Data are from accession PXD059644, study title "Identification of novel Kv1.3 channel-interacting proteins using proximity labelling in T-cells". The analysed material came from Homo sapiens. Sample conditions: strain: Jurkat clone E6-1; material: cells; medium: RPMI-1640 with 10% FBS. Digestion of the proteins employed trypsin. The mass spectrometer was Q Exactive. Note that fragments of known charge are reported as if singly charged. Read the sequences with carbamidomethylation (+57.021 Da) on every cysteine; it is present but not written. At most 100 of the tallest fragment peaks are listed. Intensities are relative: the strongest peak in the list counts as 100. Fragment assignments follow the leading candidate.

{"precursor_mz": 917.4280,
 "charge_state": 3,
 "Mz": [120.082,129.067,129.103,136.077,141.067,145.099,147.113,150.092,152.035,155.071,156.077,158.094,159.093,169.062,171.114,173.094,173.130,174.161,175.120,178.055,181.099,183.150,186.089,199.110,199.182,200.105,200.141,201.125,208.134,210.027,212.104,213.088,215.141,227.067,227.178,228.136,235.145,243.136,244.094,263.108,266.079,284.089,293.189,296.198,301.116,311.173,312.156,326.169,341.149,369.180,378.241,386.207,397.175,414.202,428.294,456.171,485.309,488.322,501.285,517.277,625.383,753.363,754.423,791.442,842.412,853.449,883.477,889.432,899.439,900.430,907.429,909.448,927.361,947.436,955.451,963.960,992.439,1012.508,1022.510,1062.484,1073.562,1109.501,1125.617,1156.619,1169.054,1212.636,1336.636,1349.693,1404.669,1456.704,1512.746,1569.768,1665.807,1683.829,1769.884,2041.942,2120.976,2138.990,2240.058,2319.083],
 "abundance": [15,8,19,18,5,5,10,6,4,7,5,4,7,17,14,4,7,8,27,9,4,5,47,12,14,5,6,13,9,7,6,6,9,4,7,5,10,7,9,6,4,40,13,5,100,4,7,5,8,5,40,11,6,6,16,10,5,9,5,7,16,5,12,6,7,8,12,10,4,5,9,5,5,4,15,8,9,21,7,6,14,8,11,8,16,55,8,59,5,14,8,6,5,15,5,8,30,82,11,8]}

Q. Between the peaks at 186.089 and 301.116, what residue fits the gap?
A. It works out to 115.027, which fits aspartate (D) (residue mass 115.027).

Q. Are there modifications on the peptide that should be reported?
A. No, there is none to report.

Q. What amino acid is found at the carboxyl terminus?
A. Residue: arginine (R).

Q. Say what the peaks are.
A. 301.116 is b3, 2138.990 is y18, 1349.693 is y11, 1212.636 is y10, 186.089 is b2, 284.089 is b3-NH3, 2120.976 is y18-H2O, 175.120 is y1, 1012.508 is y8, 136.077 is imm Y, 169.062 is b2-NH3, 625.383 is y5, 1169.054 is y20++, 955.451 is y16-NH3++, 1683.829 is y14, 171.114 is int PT-CO, 199.182 is int LL-CO, 201.125 is int SL, 199.110 is int PT, 883.477 is y7, 754.423 is y6, 386.207 is a4, 1125.617 is y9, 2240.058 is y19, 244.094 is int QD, 215.141 is int LE-CO, 488.322 is y4, 1512.746 is y12, 2319.083 is y20-H2O, 2041.942 is y17, 963.960 is y16++, 341.149 is int PDQ, 243.136 is int LE, 842.412 is y14++, 173.130 is int SL-CO, 227.178 is int LL, 1569.768 is y13, 397.175 is b4-NH3, 213.088 is int PD, 414.202 is b4, 1665.807 is y14-H2O, 181.099 is int PT-H2O, 158.094 is a2

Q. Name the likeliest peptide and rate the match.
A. GQDLPTPDQDNGYHSLEEEHSLLR
P(correct): 0.99
Other candidates: none close

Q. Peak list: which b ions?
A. b2, b3 and b4.

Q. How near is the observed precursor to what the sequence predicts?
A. The computed m/z is 917.4266; the error is therefore +1.5 ppm.